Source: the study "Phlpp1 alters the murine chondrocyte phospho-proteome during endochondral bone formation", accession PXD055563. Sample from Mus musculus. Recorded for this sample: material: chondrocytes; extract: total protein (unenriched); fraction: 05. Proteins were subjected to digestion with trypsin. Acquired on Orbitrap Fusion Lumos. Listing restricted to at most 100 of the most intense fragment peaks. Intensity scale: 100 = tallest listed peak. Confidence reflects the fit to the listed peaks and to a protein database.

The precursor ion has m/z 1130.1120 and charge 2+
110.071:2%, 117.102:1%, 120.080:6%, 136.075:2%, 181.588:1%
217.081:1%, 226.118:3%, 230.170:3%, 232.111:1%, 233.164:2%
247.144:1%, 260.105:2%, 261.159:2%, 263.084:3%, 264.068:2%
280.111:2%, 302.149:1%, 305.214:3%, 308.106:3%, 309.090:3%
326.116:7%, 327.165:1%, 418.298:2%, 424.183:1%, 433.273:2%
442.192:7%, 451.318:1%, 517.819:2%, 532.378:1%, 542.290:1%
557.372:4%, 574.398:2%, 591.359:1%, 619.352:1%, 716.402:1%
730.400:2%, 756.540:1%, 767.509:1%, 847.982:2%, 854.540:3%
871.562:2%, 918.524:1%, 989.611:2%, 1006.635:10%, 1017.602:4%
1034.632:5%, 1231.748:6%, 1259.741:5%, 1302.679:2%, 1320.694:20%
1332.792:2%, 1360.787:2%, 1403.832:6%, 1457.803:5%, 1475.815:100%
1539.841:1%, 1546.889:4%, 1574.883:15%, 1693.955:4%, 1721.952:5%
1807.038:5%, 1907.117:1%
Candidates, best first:
1. (+304.21)-LRPLSYPQTDVFLVC(+57.02)F [99%]
Formula: C100[13C]7H164N22[15N]2O27S
Theoretical neutral mass: 2258.2094 Da
Mass error: +0.0 ppm
Share of listed intensity explained: 76%
Source protein: Cell division control protein 42 homolog (Cdc42, P60766)
Location: 67-82
Neutral mass: 2258.209 Da
Termini: one end was not made by the enzyme
Residues whose order the peaks leave open: P3-S5, P7-Q8, L13-V14, C15-F16
Matched peaks:
1475.815,b(10)
1574.883,b(11)
1006.635,a(6)
326.116,y(2)
442.192,int. PQTD
1231.748,a(8)
120.080,imm. F
1721.952,b(12)
1259.741,b(8)
1034.632,b(6)
1457.803,b(10)-H2O
1546.889,a(11)
1017.602,b(6)-NH3
557.372,b(2)-NH3
1693.955,a(12)
226.118,int. PQ
854.540,b(5)-NH3
308.106,y(2)-H2O
305.214,tag ion
418.298,b(1)
574.398,b(2)
233.164,int. FL-CO
1360.787,b(9)
260.105,int. VC(+57.02)
871.562,b(5)
1332.792,a(9)
261.159,int. FL
136.075,imm. Y
767.509,b(4)-NH3
232.111,int. VC(+57.02)-CO
327.165,int. PQT
247.144,int. VF
217.081,int. TD